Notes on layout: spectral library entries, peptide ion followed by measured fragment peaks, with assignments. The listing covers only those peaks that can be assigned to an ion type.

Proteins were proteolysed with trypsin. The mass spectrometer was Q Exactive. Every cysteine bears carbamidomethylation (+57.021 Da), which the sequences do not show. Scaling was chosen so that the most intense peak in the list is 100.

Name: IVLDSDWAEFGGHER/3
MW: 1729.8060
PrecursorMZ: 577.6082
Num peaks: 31
159.091 44 immonium W
175.119 27 y1
185.056 3 int. DS-H2O
185.165 100 a2
201.086 3 int. AE
201.123 20 int. LD-CO
203.066 3 int. DS
213.160 40 b2
229.118 19 int. LD
258.123 3 int. WA
274.117 4 int. DW-CO
300.084 3 int. DSD-H2O
302.114 3 int. DW
304.161 6 y2
318.093 6 int. DSD
351.672 3 y6^2
389.142 5 int. SDW
407.181 3 y7-H2O^2
431.176 9 int. LDSD
460.181 4 int. SDWA
498.244 9 y4
504.173 3 int. DSDW
555.263 44 y5
702.330 58 y6
831.374 47 y7
902.411 64 y8
1088.491 15 y9
1089.494 16 y9 13C
1203.526 4 y10
1204.523 5 y10 13C
1405.578 10 y12
ID confidence: 99%

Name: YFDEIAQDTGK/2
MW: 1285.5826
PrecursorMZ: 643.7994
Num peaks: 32
185.129 2 int. IA
186.124 9 y2-H2O
187.108 3 y2-NH3
200.104 3 int. AQ
204.135 13 y2
215.139 6 int. EI-CO
217.083 6 int. DT
235.108 3 int. FD-CO
243.134 3 int. EI
244.093 6 int. QD
245.077 19 int. DE
263.103 10 int. FD
283.145 100 a2
305.182 28 y3
311.139 19 b2
315.130 6 int. AQD
358.163 15 int. DEI
392.146 8 int. FDE
420.209 22 y4
426.168 18 b3
429.199 7 int. DEIA
530.257 8 y5-H2O
531.239 10 y5-NH3
548.269 13 y5
555.205 3 b4
601.299 2 y6-H2O
619.306 45 y6
732.388 18 y7
843.419 3 y8-H2O
861.438 14 y8
976.459 48 y9
1123.520 9 y10
ID confidence: 99%